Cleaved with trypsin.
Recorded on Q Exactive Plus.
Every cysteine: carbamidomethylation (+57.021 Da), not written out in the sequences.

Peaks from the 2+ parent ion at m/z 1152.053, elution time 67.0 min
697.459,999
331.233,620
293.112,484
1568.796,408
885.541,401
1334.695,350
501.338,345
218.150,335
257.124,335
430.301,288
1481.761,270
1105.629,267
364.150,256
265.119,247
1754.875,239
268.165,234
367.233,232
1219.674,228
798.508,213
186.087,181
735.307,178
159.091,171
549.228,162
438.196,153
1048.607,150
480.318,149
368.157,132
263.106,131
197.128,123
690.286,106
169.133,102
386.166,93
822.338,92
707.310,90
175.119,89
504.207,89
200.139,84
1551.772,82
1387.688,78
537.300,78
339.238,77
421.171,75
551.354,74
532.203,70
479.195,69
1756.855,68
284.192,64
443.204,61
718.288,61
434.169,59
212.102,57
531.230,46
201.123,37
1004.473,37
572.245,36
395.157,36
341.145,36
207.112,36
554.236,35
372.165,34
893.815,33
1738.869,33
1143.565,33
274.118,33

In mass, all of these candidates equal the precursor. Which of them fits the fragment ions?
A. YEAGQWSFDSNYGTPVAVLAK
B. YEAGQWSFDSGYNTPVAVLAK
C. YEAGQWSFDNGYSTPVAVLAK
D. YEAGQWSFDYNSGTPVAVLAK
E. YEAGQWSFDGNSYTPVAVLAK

Final answer: C, YEAGQWSFDNGYSTPVAVLAK.

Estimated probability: 0.99
Labelled peaks: 218.150: y2, 331.233: y3, 430.301: y4, 501.338: y5, 697.459: y7, 798.508: y8, 885.541: y9, 1048.607: y10, 1105.629: y11, 1219.674: y12, 1334.695: y13, 1481.761: y14, 1568.796: y15, 1754.875: y16, 293.112: b2, 364.150: b3, 421.171: b4, 549.228: b5, 735.307: b6, 822.338: b7, 200.139: y2-H2O, 201.123: y2-NH3, 1551.772: y15-NH3, 532.203: b5-NH3, 718.288: b6-NH3, 265.119: a2, 707.310: a6, 169.133: internal PV-CO, 186.087: internal GQ, 197.128: internal PV, 257.124: internal AGQ, 268.165: internal PVA, 274.118: internal WS, 367.233: internal PVAV, 372.165: internal GQW, 386.166: internal EAGQ, 434.169: internal FDNG, 443.204: internal AGQW, 480.318: internal PVAVL, 551.354: internal PVAVLA, 159.091: imm W